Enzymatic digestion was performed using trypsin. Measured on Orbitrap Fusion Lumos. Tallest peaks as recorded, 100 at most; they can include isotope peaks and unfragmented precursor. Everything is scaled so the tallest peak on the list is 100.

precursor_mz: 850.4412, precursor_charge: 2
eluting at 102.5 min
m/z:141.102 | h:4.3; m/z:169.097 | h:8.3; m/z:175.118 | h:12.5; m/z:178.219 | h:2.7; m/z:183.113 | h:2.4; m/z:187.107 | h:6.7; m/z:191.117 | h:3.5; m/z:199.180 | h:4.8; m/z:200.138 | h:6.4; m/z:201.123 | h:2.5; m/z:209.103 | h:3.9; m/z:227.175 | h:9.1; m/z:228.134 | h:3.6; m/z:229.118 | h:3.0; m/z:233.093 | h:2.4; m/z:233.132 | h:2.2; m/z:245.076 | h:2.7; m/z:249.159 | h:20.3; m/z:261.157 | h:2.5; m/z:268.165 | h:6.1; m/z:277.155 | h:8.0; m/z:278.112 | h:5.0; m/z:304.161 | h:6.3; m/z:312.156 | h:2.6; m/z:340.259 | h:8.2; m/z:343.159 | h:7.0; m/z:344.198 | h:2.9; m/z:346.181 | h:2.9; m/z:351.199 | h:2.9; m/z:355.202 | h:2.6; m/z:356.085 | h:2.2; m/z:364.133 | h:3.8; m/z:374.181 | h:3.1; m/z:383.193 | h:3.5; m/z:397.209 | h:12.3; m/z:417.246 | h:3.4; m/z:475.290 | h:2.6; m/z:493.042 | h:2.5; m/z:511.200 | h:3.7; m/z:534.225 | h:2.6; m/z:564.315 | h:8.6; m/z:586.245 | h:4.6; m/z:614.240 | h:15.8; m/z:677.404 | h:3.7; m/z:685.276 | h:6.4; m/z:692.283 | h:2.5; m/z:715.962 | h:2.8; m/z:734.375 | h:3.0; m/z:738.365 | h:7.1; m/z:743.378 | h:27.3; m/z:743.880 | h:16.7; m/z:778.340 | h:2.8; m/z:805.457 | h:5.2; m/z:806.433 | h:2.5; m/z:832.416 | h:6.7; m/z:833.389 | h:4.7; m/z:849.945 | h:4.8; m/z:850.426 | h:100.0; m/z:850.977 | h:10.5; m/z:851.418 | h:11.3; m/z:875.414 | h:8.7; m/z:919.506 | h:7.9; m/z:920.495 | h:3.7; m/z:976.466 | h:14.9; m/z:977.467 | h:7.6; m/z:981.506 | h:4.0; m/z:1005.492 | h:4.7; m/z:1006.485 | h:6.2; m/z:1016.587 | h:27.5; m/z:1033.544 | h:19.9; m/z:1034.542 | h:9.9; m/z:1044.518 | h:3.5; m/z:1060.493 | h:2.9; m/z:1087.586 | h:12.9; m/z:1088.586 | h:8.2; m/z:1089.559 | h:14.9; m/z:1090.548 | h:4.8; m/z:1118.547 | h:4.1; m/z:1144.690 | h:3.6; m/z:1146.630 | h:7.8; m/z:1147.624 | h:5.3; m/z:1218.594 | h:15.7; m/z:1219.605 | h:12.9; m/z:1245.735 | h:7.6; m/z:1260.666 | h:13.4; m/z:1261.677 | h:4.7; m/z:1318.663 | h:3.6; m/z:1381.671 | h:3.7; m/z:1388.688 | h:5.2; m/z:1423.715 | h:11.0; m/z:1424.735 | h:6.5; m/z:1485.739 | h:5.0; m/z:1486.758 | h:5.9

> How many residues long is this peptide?
Its length is 13 residues.

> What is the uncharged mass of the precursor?
With 1.00728 as the proton mass, (m/z − 1.00728) × 2 = 1698.868 Da.

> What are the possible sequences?
1) YLYNLNNQIFIER (high, 99%)

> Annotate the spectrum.
175.118 = y1, 304.161 = y2, 417.246 = y3, 564.315 = y4, 677.404 = y5, 805.457 = y6, 919.506 = y7, 1033.544 = y8, 1146.630 = y9, 1260.666 = y10, 277.155 = b2, 1005.492 = b8-H2O, 249.159 = a2, 1034.542 = y8 isotope, 1147.624 = y9 isotope, 1261.677 = y10 isotope

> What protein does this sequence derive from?
WASH complex subunit 4 (WASHC4, Q2M389), residues 796 to 808.

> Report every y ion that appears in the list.
y1, y2, y3, y4, y5, y6, y7, y8, y9 and y10.

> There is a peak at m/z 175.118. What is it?
For m/z 175.118, the assignment is y1: the last residue (R), charge 1+.